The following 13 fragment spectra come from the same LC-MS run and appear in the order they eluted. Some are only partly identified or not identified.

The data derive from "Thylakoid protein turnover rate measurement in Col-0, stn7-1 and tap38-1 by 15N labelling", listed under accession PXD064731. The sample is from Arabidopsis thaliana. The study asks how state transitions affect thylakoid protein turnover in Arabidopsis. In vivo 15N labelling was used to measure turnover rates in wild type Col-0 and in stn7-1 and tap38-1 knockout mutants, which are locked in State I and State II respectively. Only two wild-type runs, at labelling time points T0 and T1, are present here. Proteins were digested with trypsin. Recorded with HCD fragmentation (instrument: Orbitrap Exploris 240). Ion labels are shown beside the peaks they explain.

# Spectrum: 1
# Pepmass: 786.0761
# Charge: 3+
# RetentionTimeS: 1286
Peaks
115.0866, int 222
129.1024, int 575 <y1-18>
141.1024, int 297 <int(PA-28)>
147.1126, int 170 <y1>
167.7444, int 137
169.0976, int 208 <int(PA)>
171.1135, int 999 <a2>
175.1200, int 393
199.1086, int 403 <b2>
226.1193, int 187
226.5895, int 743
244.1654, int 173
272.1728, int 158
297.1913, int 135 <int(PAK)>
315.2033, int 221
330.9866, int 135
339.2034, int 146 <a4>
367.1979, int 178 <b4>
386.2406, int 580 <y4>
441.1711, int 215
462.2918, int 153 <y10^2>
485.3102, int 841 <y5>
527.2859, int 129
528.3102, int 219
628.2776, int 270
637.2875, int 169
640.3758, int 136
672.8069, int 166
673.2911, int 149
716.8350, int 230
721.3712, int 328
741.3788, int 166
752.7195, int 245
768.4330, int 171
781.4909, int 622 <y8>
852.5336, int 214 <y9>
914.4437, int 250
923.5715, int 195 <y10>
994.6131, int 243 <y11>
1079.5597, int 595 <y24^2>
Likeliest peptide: TPPATASSDSSSTTAAAAPAKVPAAK [90%]
Chemical formula: C99H166N28O38
Bond coverage: 9 of 25
Termini: one end was not made by the enzyme

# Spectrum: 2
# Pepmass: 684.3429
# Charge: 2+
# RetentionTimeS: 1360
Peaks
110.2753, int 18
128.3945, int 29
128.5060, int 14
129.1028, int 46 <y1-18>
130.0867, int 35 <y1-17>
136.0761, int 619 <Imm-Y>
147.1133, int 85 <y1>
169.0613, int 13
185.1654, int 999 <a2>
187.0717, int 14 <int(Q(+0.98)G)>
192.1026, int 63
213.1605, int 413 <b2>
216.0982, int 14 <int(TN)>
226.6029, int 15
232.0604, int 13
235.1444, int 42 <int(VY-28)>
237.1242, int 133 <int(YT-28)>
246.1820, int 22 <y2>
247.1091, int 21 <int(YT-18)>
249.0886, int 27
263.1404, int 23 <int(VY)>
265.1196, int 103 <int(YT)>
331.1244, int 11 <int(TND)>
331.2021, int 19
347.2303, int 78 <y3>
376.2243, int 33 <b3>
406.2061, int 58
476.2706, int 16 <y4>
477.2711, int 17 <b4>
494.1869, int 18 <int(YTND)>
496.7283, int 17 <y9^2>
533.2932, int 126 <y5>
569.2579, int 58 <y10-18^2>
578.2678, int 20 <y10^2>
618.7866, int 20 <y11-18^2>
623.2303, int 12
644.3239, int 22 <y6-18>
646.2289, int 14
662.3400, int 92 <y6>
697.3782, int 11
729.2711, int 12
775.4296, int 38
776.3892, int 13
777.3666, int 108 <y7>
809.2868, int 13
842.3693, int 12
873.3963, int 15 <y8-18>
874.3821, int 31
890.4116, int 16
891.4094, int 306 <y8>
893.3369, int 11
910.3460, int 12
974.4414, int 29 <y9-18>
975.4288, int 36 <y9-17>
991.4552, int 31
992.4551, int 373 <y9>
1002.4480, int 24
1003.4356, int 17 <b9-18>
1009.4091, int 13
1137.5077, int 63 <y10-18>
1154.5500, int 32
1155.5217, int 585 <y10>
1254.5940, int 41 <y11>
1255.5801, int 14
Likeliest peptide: LVYTNDQ(+0.98)GETVK [99%]
Chemical formula: C59H94N14O23
Bond coverage: 11 of 11

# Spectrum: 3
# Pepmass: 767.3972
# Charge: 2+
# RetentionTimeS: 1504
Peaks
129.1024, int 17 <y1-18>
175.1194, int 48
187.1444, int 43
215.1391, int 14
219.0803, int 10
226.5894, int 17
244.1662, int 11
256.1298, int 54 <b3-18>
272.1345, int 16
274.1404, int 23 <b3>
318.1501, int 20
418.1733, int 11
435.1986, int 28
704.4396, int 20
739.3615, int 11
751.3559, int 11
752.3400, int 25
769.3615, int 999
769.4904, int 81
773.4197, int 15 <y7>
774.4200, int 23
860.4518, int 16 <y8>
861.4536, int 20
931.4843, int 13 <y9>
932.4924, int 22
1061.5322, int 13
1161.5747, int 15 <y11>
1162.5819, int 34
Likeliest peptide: SSVVTEASPTNLNSK [90%]
Chemical formula: C63H108N18O26
Bond coverage: 5 of 14
Termini: one end was not made by the enzyme

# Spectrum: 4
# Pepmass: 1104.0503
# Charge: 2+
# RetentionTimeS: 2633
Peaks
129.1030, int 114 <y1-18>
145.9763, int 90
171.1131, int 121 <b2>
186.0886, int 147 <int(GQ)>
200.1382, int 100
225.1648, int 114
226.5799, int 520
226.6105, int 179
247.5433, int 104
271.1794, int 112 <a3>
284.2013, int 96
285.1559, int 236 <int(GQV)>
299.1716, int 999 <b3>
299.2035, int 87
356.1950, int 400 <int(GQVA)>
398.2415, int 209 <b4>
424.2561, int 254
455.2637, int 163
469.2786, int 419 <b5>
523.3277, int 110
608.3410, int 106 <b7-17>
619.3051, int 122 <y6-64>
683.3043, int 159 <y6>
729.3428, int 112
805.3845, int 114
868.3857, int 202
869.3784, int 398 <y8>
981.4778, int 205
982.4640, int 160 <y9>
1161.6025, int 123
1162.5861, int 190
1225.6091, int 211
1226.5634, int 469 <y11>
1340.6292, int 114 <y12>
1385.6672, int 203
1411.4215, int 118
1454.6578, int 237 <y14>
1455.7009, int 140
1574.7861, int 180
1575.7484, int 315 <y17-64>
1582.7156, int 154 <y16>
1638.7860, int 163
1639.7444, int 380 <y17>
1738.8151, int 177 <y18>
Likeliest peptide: IGQVAVGGAGGNPFLGQ(+0.98)SM(+15.99)SSQK [80%] / IGQVAVGGAGGN(+0.98)PFLGQSM(+15.99)SSQK [10%]

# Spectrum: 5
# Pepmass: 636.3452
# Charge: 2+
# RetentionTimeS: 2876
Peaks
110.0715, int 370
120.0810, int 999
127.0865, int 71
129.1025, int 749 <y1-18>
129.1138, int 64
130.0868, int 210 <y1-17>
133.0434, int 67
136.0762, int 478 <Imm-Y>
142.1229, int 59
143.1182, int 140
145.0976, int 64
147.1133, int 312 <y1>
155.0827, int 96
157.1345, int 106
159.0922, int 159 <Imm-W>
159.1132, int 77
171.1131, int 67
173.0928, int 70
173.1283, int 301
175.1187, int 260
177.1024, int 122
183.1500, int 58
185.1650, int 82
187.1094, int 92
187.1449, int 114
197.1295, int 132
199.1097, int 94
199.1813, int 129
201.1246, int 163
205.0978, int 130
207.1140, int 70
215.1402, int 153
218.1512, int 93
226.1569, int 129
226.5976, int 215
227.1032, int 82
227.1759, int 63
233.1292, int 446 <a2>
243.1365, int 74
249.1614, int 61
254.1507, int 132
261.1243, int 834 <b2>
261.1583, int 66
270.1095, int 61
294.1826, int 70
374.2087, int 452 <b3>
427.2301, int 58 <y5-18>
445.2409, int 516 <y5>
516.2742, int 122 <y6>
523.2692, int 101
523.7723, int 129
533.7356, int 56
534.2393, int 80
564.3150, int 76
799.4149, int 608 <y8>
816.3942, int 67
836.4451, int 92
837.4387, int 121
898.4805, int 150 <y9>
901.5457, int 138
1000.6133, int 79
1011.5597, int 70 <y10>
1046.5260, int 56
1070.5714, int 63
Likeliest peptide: PYIVPWAPGGSK [99%]
Chemical formula: C62H90N14O15
Bond coverage: 6 of 11
Termini: one end was not made by the enzyme

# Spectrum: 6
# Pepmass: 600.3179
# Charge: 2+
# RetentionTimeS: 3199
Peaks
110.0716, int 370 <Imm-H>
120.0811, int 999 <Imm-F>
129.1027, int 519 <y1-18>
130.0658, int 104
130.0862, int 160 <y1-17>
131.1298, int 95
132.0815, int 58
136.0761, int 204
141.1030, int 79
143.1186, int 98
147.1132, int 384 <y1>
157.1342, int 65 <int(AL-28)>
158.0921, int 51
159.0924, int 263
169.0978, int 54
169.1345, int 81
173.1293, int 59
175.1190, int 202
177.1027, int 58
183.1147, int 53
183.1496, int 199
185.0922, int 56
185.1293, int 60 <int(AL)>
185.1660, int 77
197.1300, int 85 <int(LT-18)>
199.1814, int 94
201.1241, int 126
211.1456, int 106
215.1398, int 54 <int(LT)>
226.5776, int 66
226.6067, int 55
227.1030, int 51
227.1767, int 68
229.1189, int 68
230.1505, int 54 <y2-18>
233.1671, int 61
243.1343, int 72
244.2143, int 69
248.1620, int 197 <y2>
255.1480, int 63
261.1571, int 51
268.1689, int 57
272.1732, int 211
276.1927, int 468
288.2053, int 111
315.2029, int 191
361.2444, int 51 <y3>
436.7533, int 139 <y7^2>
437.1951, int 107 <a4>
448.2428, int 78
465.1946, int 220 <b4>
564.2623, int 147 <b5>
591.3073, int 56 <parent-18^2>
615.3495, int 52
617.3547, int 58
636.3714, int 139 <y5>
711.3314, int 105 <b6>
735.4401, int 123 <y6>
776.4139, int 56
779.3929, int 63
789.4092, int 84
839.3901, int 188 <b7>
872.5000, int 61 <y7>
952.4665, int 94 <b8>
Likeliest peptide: C(+39.99)ALHVFQLTK [70%] / something unlisted [30%]

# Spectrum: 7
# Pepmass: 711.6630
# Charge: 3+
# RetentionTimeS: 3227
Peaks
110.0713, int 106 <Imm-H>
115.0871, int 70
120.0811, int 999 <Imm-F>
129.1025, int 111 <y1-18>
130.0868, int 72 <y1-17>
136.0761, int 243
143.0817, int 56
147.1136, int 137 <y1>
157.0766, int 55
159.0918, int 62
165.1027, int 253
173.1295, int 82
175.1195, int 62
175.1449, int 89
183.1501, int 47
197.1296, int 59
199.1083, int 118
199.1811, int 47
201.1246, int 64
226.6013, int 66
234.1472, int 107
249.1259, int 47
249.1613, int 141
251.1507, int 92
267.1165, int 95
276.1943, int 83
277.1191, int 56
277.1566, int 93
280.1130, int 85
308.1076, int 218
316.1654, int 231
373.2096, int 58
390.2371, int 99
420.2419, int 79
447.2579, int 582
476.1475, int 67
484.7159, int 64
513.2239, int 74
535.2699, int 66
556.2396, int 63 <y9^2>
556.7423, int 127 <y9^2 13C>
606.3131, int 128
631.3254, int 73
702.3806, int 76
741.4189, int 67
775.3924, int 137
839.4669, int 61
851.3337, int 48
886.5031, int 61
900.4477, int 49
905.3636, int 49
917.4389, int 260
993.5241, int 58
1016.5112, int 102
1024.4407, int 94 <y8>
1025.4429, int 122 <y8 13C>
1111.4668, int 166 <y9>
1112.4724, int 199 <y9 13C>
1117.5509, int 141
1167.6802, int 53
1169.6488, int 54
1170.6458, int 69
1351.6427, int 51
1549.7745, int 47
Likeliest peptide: GGPPSTSSPPRSFHEAMMMK picked at isotope +1 [60%] / something unlisted [40%]

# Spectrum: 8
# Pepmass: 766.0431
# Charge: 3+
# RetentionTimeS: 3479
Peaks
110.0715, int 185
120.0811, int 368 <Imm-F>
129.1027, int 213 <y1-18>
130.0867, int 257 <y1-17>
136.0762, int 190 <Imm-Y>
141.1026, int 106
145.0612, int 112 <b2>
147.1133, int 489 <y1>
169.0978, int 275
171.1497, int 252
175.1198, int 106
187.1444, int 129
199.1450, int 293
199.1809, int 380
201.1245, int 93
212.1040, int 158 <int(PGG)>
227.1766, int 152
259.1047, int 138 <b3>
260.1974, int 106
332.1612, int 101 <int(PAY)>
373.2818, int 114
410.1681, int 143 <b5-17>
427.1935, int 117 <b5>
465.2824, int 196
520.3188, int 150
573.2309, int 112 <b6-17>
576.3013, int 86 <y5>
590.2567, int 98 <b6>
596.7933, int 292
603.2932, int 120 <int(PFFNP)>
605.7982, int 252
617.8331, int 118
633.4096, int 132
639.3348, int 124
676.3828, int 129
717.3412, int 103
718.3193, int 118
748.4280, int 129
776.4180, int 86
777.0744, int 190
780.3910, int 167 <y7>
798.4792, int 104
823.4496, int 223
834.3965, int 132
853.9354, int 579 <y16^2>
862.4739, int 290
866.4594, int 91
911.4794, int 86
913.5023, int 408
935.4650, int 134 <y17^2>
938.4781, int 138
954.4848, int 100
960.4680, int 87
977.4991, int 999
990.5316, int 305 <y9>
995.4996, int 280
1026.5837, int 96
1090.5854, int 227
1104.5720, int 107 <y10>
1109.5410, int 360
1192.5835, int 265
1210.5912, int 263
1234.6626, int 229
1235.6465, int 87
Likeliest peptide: SGNPAYPGGPFFNPLGFGKDEK [90%]
Chemical formula: C107H150N26O31
Bond coverage: 9 of 21
Organism: Arabidopsis thaliana
Termini: one end was not made by the enzyme

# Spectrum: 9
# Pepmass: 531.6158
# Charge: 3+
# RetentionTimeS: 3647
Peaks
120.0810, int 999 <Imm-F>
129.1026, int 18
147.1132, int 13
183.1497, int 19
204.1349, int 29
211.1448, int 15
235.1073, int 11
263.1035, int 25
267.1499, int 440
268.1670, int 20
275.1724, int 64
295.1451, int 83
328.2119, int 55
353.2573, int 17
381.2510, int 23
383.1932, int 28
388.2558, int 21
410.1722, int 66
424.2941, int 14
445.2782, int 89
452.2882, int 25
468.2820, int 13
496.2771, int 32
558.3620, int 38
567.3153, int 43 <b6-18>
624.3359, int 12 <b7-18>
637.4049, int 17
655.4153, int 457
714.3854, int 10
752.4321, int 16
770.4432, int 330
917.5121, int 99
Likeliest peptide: VLGVSEGASFDEILR picked at isotope +1 [55%] / something unlisted [45%]

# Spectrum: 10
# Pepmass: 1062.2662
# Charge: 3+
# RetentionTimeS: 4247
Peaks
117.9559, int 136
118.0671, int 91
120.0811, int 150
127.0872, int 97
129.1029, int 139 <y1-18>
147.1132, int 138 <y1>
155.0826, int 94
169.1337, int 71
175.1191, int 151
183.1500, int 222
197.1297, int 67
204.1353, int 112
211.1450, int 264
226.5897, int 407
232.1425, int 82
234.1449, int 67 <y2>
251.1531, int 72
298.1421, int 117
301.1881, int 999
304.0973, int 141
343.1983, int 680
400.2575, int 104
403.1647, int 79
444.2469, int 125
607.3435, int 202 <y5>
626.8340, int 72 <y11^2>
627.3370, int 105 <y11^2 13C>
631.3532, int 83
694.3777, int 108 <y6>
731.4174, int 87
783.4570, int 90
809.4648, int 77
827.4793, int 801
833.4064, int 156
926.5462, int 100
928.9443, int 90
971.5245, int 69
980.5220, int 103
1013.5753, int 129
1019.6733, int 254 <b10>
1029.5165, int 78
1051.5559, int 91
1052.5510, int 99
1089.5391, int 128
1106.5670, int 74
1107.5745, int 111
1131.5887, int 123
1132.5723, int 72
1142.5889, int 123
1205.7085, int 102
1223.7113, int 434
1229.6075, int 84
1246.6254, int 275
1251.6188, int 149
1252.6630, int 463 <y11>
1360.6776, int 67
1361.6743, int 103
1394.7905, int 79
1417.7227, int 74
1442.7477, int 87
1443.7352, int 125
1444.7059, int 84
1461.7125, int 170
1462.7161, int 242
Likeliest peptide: IALGKPQVLVPAEISGTSGLPANYISPYISK picked at isotope +1 [60%] / something unlisted [40%]

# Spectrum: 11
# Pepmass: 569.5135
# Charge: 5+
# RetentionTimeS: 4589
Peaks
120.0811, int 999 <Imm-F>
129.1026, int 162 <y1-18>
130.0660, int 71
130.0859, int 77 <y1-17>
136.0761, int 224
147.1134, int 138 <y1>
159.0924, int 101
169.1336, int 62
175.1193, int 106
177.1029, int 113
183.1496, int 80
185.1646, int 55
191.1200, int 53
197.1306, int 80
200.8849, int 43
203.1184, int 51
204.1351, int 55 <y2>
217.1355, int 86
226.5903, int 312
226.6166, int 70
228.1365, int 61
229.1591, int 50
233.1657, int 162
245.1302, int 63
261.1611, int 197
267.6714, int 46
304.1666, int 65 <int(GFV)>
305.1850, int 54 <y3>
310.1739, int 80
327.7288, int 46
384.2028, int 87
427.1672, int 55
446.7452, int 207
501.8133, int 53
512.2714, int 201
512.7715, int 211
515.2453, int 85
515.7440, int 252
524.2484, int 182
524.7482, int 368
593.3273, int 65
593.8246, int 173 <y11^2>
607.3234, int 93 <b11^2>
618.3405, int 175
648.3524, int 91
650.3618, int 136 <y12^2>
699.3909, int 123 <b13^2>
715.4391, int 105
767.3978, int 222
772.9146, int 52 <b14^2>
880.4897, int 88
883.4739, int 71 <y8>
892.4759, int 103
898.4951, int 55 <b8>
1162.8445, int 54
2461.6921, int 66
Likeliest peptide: EKELANGRLAMLAFLGFVVQ(+0.98)HNVTGK [45%] / EKELANGRLAMLAFLGFVVQHN(+0.98)VTGK [40%] / something unlisted [15%]

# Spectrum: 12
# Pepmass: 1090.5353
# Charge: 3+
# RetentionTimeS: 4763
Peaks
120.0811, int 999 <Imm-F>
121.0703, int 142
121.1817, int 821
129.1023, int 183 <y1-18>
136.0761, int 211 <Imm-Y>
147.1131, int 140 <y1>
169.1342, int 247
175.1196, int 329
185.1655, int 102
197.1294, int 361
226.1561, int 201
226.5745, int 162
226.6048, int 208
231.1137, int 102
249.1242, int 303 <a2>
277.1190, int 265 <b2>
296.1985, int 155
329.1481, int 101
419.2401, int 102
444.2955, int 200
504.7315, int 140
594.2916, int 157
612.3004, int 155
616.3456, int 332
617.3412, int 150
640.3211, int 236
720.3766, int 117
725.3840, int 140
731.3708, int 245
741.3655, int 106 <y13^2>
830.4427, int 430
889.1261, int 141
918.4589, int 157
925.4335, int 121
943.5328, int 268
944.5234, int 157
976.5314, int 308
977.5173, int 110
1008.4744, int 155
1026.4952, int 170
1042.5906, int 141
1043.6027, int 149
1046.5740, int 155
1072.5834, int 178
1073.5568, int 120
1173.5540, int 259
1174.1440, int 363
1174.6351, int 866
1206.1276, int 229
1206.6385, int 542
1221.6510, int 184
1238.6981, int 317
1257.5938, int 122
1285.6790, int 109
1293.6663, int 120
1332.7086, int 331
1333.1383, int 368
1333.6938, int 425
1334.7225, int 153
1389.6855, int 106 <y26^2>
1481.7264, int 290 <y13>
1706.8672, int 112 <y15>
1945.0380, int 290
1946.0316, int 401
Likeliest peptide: EFVDNPN(+0.98)GLFSAQAAPKPPPAMYFITEGMK picked at isotope +1 [35%] / EFVDN(+0.98)PNGLFSAQAAPKPPPAMYFITEGMK picked at isotope +1 [5%] / something unlisted [60%]

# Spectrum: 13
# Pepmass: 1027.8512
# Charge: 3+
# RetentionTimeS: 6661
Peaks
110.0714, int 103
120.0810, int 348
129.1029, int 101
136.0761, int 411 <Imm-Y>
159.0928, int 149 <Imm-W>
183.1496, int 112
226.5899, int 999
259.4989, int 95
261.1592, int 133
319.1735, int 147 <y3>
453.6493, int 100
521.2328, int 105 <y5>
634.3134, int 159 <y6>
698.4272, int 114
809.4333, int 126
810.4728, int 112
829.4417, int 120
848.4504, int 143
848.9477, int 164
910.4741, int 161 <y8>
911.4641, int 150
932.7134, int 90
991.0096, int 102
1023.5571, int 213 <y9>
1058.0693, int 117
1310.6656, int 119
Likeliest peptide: DAAPLGQWLNPDTDLYSTVIYLISDGSR picked at isotope +1 [55%] / something unlisted [45%]